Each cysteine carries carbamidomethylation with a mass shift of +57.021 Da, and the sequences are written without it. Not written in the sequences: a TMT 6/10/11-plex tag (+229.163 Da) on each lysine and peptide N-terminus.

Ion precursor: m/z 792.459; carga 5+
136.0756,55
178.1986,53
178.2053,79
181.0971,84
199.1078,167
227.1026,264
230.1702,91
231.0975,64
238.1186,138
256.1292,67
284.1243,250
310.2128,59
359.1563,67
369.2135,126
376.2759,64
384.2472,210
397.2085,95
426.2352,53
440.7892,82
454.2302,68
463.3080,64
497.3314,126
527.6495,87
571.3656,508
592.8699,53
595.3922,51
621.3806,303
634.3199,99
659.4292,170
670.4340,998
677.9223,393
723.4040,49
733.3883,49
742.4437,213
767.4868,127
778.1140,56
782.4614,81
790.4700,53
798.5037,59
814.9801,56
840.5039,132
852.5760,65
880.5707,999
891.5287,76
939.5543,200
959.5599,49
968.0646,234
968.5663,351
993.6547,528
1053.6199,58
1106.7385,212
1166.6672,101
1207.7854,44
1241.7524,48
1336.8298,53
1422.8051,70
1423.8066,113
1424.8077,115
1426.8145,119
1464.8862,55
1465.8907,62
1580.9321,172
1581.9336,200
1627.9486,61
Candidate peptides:
- LLDVPILLTEQYPEGLGPTVPELGAQGIRPVSK 99%
Modifications: only the fixed ones; Elemental formula: C176[13C]8H303N41[15N]2O52; Calculated monoisotopic mass: 3957.2596 Da; Intensity explained: 83%; Cleavages seen: 22 of 32; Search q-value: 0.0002; Organism: Mus musculus; Precursor neutral mass: 3957.259 Da
Fragment ions: 136.08 -> imm. Y; 181.10 -> internal-PT-H2O; 199.11 -> internal-PT; 227.10 -> internal-PE; 230.17 -> cleaved tag; 231.10 -> internal-TE; 238.12 -> internal-GPT-H2O; 256.13 -> internal-GPT; 284.12 -> internal-PEG; 310.21 -> y(6)+++; 359.16 -> internal-TEQ; 369.21 -> internal-LGPT; 376.28 -> y(1); 397.21 -> internal-PEGL; 454.23 -> internal-PEGLG; 463.31 -> y(2); 527.65 -> y(13)+++; 571.37 -> b(3); 592.87 -> y(9)++; 621.38 -> y(10)++; 659.43 -> y(4); 670.43 -> b(4); 677.92 -> y(11)++; 742.44 -> y(12)++; 767.49 -> b(5); 782.46 -> y(13)-NH3++; 798.50 -> y(5)-NH3; 840.50 -> y(14)++; 852.58 -> a(6); 880.57 -> b(6); 939.55 -> y(16)++; 959.56 -> y(17)-NH3++; 968.06 -> y(17)++; 968.57 -> y(17)++ iso1; 993.65 -> b(7); 1106.74 -> b(8); 1207.79 -> b(9); 1241.75 -> y(10); 1336.83 -> b(10); 1464.89 -> b(11); 1465.89 -> b(11) iso1; 1580.93 -> y(13); 1581.93 -> y(13) iso1; 1627.95 -> b(12)

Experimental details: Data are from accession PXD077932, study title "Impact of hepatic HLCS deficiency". The sample analysed here came from Mus musculus. Recorded for this sample: run type: fraction series; material: liver; genotype: Hlcs floxed; time: 24 h fasted; tmt mix: eGFP-injected control and iCre-injected Hlcs liver knockout; fraction: 12. The digesting enzyme was trypsin. Peptides were fragmented with HCD and the spectra were recorded on Orbitrap Fusion Lumos.